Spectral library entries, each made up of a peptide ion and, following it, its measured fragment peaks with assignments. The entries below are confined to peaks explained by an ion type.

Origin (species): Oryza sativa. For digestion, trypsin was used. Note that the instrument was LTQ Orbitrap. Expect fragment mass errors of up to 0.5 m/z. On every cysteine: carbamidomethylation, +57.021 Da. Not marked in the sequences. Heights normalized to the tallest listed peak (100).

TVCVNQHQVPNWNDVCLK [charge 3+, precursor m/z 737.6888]
484.3 6 b8++
524.9 10 y8++ or b9-H2O++
533.8 18 b9++
573.3 59 y9++
634.2 4 y5
671.1 24 y16+++
702.3 9 b6
876.6 18 y14++
926.2 12 y15++
934.4 5 y7
1006.2 100 y16++
1066.5 45 b9
1067.6 9 b9 13C
1145.5 39 y9
1146.5 11 y9 13C
Certainty: 99%

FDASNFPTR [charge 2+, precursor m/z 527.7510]
235.1 10 a2
263.0 37 b2
276.3 4 y2
334.1 12 b3
373.2 97 y3
387.7 4 y7-H2O++
396.8 7 y7++
403.0 7 b4-H2O
518.7 100 p-H2O++
520.4 49 y4
634.4 33 y5
682.3 24 b6
721.2 49 y6
792.3 95 y7
907.5 10 y8
Certainty: 99%

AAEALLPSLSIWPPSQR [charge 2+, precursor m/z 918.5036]
569.2 14 b6
584.4 100 y5
585.4 19 y5 13C
770.3 37 y6
771.4 3 y6 13C
866.2 15 b9 or y7-NH3
883.3 10 y7
970.6 10 y8
971.5 8 y8 13C
1252.4 72 b12
1253.4 20 b12 13C
1267.6 55 y11
1268.4 3 y11 13C
1380.7 7 y12
Certainty: 99%

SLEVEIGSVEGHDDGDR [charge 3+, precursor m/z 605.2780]
201.1 4 b2
429.2 4 b4
450.8 3 y8++
543.9 10 y10++
558.3 3 b5
572.3 25 y11++
576.5 2 y16+++
628.9 21 y12++
684.4 4 y13-H2O++
693.5 31 y13++
728.4 3 b7
743.0 40 y14++
798.5 12 y15-H2O++
807.6 100 y15++
Certainty: 99%

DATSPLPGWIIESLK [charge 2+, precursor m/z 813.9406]
357.2 12 b4-H2O
375.2 5 b4
567.2 12 b6-H2O
585.2 13 b6
589.4 9 y5
626.8 27 y11++
670.4 23 y12++
702.4 6 y6
712.0 9 y13-H2O++
720.8 18 y13++
1020.3 7 b10-H2O
1038.3 6 b10
1042.5 100 y9
1151.5 4 b11
1252.5 90 y11
1253.6 6 y11 13C
1280.5 4 b12
1339.9 5 y12
Certainty: 99%

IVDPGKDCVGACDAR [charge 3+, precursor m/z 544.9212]
246.2 2 y2
328.2 4 b3
474.4 2 y13+++
492.7 3 b9++
649.3 5 y6
653.5 57 y12++
711.0 100 y13++
760.4 4 y14++
Certainty: 99%